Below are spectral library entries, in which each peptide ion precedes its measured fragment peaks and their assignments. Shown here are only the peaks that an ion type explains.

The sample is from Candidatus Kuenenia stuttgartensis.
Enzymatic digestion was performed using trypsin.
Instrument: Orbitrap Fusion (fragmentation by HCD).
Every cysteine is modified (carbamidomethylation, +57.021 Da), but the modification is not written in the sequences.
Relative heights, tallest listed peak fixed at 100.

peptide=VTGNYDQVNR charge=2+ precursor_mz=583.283
965.449 ... 100 y8
631.319 ... 46 y5
794.384 ... 37 y6
173.130 ... 36 a2
516.292 ... 31 y4
1066.497 ... 29 y9
201.125 ... 23 b2
908.427 ... 17 y7
289.163 ... 15 y2
388.232 ... 13 y3
948.422 ... 12 y8-NH3
273.121 ... 8 TGN internal
175.120 ... 7 y1
240.136 ... 7 b3-H2O
1049.470 ... 5 y9-NH3
136.077 ... 5 imm(Y)
499.265 ... 5 y4-NH3
183.114 ... 5 b2-H2O
891.400 ... 4 y7-NH3
159.077 ... 4 TG internal
172.073 ... 4 GN internal
525.238 ... 4 y9-NH3^2
533.752 ... 4 y9^2
1048.487 ... 3 y9-H2O
272.137 ... 3 y2-NH3
614.292 ... 3 y5-NH3
372.190 ... 3 b4
436.185 ... 3 TGNY internal
397.695 ... 2 y6^2
250.120 ... 2 NY-CO internal
355.163 ... 2 b4-NH3
524.747 ... 2 y9-H2O^2
131.082 ... 2 TG-CO internal
777.356 ... 2 y6-NH3
498.281 ... 2 y4-H2O
255.110 ... 2 TGN-H2O internal
454.717 ... 1 y7^2
278.115 ... 1 NY internal
335.137 ... 1 GNY internal
574.281 ... 1 p-H2O^2
371.206 ... 1 y3-NH3
Match confidence: 0.99

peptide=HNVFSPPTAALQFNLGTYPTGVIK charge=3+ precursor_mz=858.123
935.524 ... 100 y9
614.390 ... 84 y6
1022.510 ... 65 b10
511.759 ... 61 b10^2
467.235 ... 52 b9-H2O^2
129.103 ... 49 y1-H2O
585.281 ... 46 b5
567.271 ... 38 b5-H2O
1309.723 ... 36 y12
777.454 ... 34 y7
1162.653 ... 32 y11
1135.595 ... 30 b11
120.082 ... 26 imm(F)
878.503 ... 24 y8
1048.608 ... 24 y10
951.472 ... 23 b9
476.240 ... 21 b9^2
419.195 ... 21 GTYP internal
252.110 ... 20 b2
351.179 ... 19 b3
568.302 ... 19 b11^2
Match confidence: 0.99

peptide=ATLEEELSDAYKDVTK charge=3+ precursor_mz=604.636
1026.515 ... 100 y9
763.868 ... 88 y13^2
215.140 ... 60 TL internal
699.347 ... 58 y12^2
145.098 ... 57 a2
754.863 ... 53 y13-H2O^2
243.135 ... 50 LE internal
820.411 ... 48 y14^2
187.145 ... 47 TL-CO internal
173.093 ... 47 b2
259.094 ... 42 EE internal
690.342 ... 41 y12-H2O^2
939.483 ... 40 y8
1139.600 ... 39 y10
268.167 ... 36 b3-H2O
824.456 ... 35 y7
634.825 ... 33 y11^2
248.162 ... 33 y2
753.418 ... 30 y6
241.083 ... 30 EE-H2O internal
570.303 ... 28 y10^2
147.114 ... 27 y1
347.231 ... 25 y3
388.137 ... 25 EEE internal
513.761 ... 25 y9^2
590.354 ... 22 y5
372.178 ... 22 LEE internal
129.103 ... 21 y1-H2O
1268.642 ... 21 y11
462.258 ... 20 y4
625.820 ... 18 y11-H2O^2
501.222 ... 17 LEEE internal
197.130 ... 17 TL-H2O internal
231.099 ... 16 EE-CO internal
370.126 ... 16 EEE-H2O internal
130.087 ... 12 y1-NH3
155.082 ... 12 b2-H2O
1397.686 ... 12 y12
136.077 ... 12 imm(Y)
354.168 ... 10 LEE-H2O internal
Match confidence: 0.99